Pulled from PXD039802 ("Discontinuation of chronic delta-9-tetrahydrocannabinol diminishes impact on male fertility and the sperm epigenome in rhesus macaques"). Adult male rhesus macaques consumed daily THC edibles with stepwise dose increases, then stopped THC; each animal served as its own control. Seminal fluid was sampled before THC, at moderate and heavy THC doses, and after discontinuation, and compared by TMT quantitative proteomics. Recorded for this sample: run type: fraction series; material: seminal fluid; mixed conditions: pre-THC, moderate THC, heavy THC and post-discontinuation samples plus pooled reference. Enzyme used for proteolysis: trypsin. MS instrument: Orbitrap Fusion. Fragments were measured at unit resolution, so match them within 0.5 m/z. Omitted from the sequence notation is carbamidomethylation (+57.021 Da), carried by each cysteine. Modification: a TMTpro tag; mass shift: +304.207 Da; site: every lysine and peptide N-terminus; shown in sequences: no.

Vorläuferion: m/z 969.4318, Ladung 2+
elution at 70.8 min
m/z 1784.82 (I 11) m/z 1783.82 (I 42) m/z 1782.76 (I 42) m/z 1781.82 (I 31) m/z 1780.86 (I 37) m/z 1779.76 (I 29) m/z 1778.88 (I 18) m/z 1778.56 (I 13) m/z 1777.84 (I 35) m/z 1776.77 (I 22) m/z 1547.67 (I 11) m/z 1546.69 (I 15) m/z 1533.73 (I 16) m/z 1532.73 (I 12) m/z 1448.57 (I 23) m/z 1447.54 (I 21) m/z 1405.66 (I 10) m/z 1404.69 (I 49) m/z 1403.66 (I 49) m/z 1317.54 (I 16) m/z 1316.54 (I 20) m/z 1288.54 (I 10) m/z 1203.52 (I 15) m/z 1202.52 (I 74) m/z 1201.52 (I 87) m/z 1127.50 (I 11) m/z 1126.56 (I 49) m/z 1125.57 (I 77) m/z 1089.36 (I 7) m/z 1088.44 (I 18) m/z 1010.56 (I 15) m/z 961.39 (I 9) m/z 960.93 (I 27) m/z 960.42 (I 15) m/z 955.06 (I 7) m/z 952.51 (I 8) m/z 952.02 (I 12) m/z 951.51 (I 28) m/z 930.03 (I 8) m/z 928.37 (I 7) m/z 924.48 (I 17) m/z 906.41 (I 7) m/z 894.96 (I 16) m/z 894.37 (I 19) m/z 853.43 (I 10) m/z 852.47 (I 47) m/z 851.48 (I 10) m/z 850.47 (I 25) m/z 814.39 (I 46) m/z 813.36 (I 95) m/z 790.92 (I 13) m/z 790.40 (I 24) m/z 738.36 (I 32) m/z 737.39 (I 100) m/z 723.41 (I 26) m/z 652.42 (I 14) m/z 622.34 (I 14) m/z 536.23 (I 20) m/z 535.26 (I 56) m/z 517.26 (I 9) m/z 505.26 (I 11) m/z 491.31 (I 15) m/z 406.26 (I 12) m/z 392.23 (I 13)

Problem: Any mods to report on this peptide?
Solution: None.

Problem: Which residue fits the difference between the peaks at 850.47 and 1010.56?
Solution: Subtraction gives 160.09, which matches the residue mass of cysteine (C) with carbamidomethylation (160.03).

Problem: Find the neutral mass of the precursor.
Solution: By the relation M = (m/z − 1.00728) × 2, M is 1936.849 Da.

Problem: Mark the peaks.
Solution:
  392.23 b1
  406.26 y4
  491.31 b2
  517.26 y5-H2O
  535.26 y5
  536.23 y5 13C
  622.34 b3
  737.39 b4
  738.36 b4 13C
  813.36 y7
  814.39 y7 13C
  850.47 b5
  851.48 b5 13C
  928.37 y8
  960.42 p-H2O²⁺
  1010.56 b6
  1088.44 y9
  1089.36 y9 13C
  1125.57 b7
  1126.56 b7 13C
  1201.52 y10
  1202.52 y10 13C
  1288.54 b8
  1316.54 y11
  1317.54 y11 13C
  1403.66 b9
  1404.69 b9 13C
  1447.54 y12
  1448.57 y12 13C
  1532.73 b10
  1546.69 y13
  1547.67 y13 13C

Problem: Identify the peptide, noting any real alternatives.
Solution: SVMDICDYDESSGR (firm)

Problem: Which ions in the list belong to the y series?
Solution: y4, y5, y7, y8, y9, y10, y11, y12 and y13.

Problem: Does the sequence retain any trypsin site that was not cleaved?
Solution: No missed cleavages.

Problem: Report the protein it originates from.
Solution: Dipeptidyl peptidase 4 (DPP4, F6VRB0), residues 323 to 336 (shared; other genes: 1).

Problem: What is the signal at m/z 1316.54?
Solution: It is y11 at m/z 1316.54: the last 11 residues (DICDYDESSGR), charge 1+.